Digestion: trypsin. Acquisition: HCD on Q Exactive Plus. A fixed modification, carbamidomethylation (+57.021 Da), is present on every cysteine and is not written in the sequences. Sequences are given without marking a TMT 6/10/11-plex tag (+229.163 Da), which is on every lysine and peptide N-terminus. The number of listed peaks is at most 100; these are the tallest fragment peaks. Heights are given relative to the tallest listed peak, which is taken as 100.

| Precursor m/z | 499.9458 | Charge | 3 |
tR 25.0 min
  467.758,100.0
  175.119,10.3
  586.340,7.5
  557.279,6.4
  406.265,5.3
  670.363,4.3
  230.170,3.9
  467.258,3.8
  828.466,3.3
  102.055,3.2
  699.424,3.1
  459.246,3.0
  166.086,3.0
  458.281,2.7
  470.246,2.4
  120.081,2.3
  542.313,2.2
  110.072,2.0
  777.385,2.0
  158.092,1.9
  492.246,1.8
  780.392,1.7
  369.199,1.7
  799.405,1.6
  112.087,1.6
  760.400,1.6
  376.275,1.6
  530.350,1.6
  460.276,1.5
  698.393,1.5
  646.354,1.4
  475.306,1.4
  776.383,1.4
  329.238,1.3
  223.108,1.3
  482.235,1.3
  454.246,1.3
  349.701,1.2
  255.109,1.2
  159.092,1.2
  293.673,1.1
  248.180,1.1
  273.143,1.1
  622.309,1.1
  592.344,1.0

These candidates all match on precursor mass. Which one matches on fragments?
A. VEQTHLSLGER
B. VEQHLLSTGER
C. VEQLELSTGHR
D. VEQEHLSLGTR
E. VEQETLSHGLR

C
Tally of matched b and y ions: 4 for A, 4 for B, 11 for C, 4 for D and 4 for E.

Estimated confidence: 99%
Fragment ions: y(1) 175.12 | b(3) 586.34 | y(5) 557.28 | y(6) 670.36 | intact tag 230.17 | b(5) 828.47 | immonium E 102.06 | b(4) 699.42 | b(2) 458.28 | y(4) 470.25 | immonium H 110.07 | y(1)-NH3 158.09 | y(3) 369.20 | y(7) 799.41 | immonium R-NH3 112.09 | b(1) 329.24